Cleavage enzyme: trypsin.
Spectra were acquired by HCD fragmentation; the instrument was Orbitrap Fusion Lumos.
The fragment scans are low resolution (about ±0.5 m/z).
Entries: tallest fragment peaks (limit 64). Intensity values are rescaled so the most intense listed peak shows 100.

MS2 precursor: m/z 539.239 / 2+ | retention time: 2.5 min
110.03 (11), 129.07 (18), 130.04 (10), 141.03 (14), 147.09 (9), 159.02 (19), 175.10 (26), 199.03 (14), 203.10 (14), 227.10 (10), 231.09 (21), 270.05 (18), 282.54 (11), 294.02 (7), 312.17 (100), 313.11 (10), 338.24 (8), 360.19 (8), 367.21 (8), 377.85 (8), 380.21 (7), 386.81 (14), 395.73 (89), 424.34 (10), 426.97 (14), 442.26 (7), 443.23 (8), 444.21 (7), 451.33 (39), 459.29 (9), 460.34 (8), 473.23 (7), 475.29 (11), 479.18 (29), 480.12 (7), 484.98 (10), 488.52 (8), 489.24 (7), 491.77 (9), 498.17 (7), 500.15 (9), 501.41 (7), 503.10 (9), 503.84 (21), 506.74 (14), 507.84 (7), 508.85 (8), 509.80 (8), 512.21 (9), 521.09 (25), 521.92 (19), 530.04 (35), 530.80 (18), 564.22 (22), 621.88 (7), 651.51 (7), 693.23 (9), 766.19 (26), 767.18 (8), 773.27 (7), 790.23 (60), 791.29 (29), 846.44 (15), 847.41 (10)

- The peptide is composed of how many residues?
  9 residues long.

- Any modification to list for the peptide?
  No, there is none to report.

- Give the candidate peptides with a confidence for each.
  ASEPEHDHR
Confidence: 0.99

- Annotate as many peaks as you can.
    110.03 Imm-H
  141.03 b2-H2O
  159.02 b2
  175.10 y1
  270.05 b3-H2O
  282.54 y4 2+
  294.02 y2-H2O
  312.17 y2
  367.21 b4-H2O
  395.73 y6 2+
  451.33 y7-H2O 2+
  503.84 y8 2+
  530.04 parent-H2O 2+
  564.22 y4
  693.23 y5
  766.19 b7
  767.18 b7 13C
  773.27 y6-NH3
  790.23 y6
  791.29 y6 13C